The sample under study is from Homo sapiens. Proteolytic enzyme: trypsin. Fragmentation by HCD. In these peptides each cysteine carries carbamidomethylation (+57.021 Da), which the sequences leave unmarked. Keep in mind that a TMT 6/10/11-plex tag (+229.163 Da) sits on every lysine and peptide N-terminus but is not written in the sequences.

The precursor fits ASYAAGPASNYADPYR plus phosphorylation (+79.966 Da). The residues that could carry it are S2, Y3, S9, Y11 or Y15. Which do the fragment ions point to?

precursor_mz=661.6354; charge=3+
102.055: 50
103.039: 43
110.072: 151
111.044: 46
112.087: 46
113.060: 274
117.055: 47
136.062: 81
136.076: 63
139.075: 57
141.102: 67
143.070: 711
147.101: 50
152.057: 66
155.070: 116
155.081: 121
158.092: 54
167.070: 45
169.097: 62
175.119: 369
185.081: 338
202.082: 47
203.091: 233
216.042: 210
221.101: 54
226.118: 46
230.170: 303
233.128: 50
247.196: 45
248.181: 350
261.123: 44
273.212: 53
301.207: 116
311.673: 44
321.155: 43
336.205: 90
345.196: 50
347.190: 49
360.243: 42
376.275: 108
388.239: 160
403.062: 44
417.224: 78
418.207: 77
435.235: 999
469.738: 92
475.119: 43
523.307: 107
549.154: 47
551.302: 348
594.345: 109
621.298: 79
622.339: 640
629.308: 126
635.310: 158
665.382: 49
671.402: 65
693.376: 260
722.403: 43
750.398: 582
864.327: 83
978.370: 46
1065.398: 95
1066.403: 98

The site that agrees with y6 at 864.327 and y7 at 978.370 is Y11 and not S9. Modification at Y11 explains y3 at 435.235 and y5 at 621.298; modification at Y15 does not. Ion(s) b3 at 551.302, b4 at 622.339 and b6 at 750.398: match for Y11, no match for Y3. With the modification at Y11, the peptide reads ASYAAGPASNY(+79.97)ADPYR.

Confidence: 99%
Labelled peaks: y3 435.235, b4 622.339, b6 750.398, y1 175.119, b3 551.302, cleaved tag 230.170, b5 693.376, Imm-Y(ph) 216.042, b2 388.239, GP internal 155.081, b1 301.207, a4 594.345, a3 523.307, y8 isotope 1066.403, y8 1065.398, y6 864.327, y5 621.298, y3-H2O 417.224, y3-NH3 418.207, PA-CO internal 141.102, Imm-Y 136.076, PA internal 169.097, y1-NH3 158.092, a1 273.212, PY-CO internal 233.128, a5 665.382, SN internal 202.082, y7 978.370, Imm-R-NH3 112.087, AGP internal 226.118, PY internal 261.123, a6 722.403, y2-NH3 321.155, a2 360.243